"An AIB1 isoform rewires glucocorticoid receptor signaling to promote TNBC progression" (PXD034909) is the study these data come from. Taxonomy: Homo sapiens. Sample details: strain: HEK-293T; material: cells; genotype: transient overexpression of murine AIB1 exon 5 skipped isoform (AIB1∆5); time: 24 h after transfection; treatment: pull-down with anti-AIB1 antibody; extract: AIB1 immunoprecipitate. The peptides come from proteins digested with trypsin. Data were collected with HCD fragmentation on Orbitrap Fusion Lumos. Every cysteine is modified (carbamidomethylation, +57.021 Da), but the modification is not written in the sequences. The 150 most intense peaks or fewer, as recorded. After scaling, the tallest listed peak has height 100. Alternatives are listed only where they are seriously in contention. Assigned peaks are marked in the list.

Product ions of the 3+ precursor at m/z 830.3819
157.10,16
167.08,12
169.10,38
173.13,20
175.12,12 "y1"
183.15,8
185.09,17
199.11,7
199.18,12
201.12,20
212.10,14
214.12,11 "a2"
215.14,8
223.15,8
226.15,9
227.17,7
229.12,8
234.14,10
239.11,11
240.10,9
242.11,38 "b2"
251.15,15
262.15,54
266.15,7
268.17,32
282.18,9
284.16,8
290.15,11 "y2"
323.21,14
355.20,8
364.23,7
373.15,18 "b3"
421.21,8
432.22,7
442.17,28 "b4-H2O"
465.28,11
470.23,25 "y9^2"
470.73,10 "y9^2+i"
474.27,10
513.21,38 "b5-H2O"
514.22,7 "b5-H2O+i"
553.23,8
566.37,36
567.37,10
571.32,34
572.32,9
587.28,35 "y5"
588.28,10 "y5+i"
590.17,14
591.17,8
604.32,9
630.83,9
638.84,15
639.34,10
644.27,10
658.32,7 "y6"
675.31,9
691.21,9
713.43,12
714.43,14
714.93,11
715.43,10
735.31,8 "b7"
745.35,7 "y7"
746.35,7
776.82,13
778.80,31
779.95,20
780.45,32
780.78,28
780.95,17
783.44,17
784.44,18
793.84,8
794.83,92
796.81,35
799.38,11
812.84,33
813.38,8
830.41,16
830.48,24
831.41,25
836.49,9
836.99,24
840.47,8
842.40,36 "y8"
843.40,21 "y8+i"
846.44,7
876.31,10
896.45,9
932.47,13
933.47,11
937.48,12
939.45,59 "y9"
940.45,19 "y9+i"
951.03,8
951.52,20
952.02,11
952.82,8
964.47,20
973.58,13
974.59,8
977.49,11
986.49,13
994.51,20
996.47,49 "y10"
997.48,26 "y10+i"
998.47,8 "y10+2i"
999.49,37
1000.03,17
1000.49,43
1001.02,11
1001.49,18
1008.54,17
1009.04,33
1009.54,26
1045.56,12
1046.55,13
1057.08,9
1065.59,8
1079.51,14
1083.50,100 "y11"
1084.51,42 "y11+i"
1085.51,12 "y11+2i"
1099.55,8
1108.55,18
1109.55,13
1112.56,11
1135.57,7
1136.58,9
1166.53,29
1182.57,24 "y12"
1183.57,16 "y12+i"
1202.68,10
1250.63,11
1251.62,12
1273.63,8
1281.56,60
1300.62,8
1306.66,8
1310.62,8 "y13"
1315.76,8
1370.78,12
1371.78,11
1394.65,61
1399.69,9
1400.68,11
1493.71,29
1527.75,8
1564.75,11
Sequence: (fo)-NVMSAFGLTDDQVSGPPSAPAEDR
Match probability: 0.85
Close rivals: other [0.15]
Modifications: formylation on the N-terminus
Precursor mass error: +2.5 ppm
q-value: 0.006
Source protein: Protein TFG (TFG, Q92734)
Position in protein: 180-203
Protein's organism: Homo sapiens
Order not shown by the fragments: N1-V2, S4-G7, L8-D11, P20-E22